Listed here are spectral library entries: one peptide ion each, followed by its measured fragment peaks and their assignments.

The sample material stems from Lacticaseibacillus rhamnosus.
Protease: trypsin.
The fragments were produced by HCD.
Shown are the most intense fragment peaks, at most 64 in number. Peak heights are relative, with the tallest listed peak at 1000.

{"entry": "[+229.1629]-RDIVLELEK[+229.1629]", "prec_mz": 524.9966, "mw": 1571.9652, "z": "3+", "mass_to_charge": [505.318,478.293,708.432,251.152,376.275,487.306,491.349,357.229,747.444,707.927,761.434,413.771,250.682,228.894,618.401,191.934,767.684,343.231,1325.619,399.773,597.356,860.532,956.578,955.580,215.161,151.647,230.170,122.836,1353.646,767.774,190.360,534.834,493.765,191.954,191.910,122.824,518.994,1411.438,250.697,122.846,153.859,215.138,798.544,696.424,464.796,248.624,417.471,250.645,150.478,472.302,120.873,345.229,439.445,491.304,487.343,1613.572,599.354,655.660,152.267,560.998,493.254,287.421,500.661,533.675], "i": [1000,995,667,644,599,505,460,460,418,412,399,398,382,373,364,364,354,329,329,307,306,286,275,268,265,260,258,255,252,243,231,215,205,196,191,174,169,166,164,164,155,154,152,148,142,140,140,138,135,133,133,132,132,130,128,127,127,121,117,114,114,113,111,111], "assignment": ["y2","b6 2+","","b2 2+","y1","y2-H2O","","b4 2+","y4","","","b5 2+","","","y3","","","","","","b3-NH3","y5","b6 isotope","b6","","","intact tag","","","","","b7 2+","","","","","p-H2O 3+","","","","","","","b4-NH3","","","","","","","","","","","","","b8 2+","","","","","","",""]}
How sure: almost certain, 99%